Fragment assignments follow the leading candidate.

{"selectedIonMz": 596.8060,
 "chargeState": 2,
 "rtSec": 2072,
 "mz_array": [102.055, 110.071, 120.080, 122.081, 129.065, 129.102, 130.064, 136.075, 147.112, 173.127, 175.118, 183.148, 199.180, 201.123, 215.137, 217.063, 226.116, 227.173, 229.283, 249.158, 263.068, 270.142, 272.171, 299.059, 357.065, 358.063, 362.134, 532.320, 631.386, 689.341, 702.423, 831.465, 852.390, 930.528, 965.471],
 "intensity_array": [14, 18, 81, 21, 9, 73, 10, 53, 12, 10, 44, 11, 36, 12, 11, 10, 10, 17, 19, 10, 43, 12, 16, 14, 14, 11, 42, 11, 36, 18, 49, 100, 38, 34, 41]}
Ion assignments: y1 +R 175.118, y2 +P 272.171, y4 +LF 532.320, y5 +V 631.386, y6 +A 702.423, y7 +E 831.465, y8 +V 930.528, b2 +M[+15.9949]D 263.068, b3 +V 362.134, E immonium 102.055, F immonium 120.080
Proposed sequence: M[+15.9949]DVEAVLFPR (99%)
Precursor error: +1.4 ppm | Matched intensity: 49% | Bond coverage: 7 of 9 | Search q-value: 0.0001 | Protein's organism: Vibrio cholerae | Measured neutral mass: 1191.597 Da

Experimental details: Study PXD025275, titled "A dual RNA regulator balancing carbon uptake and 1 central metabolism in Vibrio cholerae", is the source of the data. Species of origin: Vibrio cholerae O1 biovar El Tor str. N16961. Sample details: material: cell lysate immunoprecipitate; genotype: wild type with SPA-tagged vcdP over-expression plasmid; treatment: anti-FLAG pull-down; medium: LB; time: mid-log phase. Digestion protease: trypsin. Fragmentation by HCD; spectra measured on Q Exactive Plus.